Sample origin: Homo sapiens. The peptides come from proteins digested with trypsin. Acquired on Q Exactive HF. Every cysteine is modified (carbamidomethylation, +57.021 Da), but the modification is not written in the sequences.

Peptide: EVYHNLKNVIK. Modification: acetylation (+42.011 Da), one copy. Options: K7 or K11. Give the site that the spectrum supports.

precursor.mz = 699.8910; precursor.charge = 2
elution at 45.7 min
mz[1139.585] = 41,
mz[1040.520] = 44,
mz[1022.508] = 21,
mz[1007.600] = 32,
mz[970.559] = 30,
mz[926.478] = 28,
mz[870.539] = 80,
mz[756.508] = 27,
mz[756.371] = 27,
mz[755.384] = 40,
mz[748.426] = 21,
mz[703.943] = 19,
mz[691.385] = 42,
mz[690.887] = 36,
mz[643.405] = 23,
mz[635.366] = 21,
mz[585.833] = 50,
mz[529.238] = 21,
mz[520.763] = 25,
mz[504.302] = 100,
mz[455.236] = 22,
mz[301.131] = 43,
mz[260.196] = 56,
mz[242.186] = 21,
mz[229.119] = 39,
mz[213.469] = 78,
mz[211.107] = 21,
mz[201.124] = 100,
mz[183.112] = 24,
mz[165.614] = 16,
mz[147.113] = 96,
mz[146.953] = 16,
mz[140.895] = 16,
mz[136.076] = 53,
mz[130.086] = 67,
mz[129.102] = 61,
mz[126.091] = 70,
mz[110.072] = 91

Checked against y(1) at 147.113, y(2) at 260.196 and b(8) at 1040.520: K7 fits, no fit for K11. The residue carrying it is K7: EVYHNLK(ac)NVIK.

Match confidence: 0.99
Labelled peaks: 147.11: y(1), 260.20: y(2), 643.41: y(5), 756.51: y(6), 870.54: y(7), 1007.60: y(8), 504.30: y(8)^2, 585.83: y(9)^2, 635.37: y(10)^2, 229.12: b(2), 529.24: b(4), 756.37: b(6), 926.48: b(7), 1040.52: b(8), 520.76: b(8)^2, 1139.59: b(9), 129.10: y(1)-H2O, 130.09: y(1)-NH3, 242.19: y(2)-H2O, 211.11: b(2)-H2O, 455.24: b(7)-NH3^2, 1022.51: b(8)-H2O, 201.12: a(2), 690.89: p-H2O^2, 691.39: p-NH3^2, 301.13: internal YH, 110.07: H immonium, 126.09: K(ac)-NH3 immonium, 136.08: Y immonium